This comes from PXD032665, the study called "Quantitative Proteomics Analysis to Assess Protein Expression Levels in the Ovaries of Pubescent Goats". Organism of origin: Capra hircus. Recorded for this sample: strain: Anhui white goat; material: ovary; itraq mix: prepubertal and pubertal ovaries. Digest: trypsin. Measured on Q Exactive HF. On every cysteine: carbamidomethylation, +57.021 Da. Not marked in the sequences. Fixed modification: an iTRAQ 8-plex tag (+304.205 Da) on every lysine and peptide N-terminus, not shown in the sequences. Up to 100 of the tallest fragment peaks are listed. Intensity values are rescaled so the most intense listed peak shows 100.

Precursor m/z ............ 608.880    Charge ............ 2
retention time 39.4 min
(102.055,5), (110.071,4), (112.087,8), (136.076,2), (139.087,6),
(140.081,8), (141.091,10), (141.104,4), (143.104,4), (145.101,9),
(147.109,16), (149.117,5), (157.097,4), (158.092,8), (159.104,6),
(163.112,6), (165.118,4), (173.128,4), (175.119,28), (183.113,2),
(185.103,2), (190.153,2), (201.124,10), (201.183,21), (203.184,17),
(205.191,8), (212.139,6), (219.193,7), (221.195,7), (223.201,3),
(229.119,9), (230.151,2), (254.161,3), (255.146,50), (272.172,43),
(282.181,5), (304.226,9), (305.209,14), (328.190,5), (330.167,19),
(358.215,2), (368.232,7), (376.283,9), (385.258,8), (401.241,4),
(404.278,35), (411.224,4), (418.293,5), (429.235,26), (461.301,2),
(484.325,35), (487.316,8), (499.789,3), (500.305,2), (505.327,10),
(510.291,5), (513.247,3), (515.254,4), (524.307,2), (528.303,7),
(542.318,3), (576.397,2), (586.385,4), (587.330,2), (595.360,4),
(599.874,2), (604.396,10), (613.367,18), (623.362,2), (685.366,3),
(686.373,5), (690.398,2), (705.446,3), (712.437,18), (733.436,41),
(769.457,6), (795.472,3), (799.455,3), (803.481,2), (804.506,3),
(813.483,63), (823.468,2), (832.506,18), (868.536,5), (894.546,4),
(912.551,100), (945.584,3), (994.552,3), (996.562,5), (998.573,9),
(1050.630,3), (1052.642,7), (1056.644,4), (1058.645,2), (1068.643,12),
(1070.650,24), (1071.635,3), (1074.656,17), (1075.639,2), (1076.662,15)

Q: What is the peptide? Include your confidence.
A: VTVEVIPR 0.99

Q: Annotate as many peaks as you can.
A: 102.06 Imm-E; 112.09 Imm-R-NH3; 158.09 y1-NH3; 173.13 int TV-CO; 175.12 y1; 183.11 int TV-H2O; 201.12 int TV; 229.12 int VE; 254.16 y2-H2O; 255.15 y2-NH3; 272.17 y2; 328.19 int VEV; 330.17 int TVE; 368.23 y3-NH3; 376.28 a1; 385.26 y3; 404.28 b1; 429.24 int TVEV; 484.33 y4; 487.32 b2-H2O; 505.33 b2; 576.40 a3; 586.39 b3-H2O; 595.36 y5-H2O; 599.87 parent-H2O++; 604.40 b3; 613.37 y5; 705.45 a4; 712.44 y6; 733.44 b4; 795.47 y7-H2O; 813.48 y7; 832.51 b5; 945.58 b6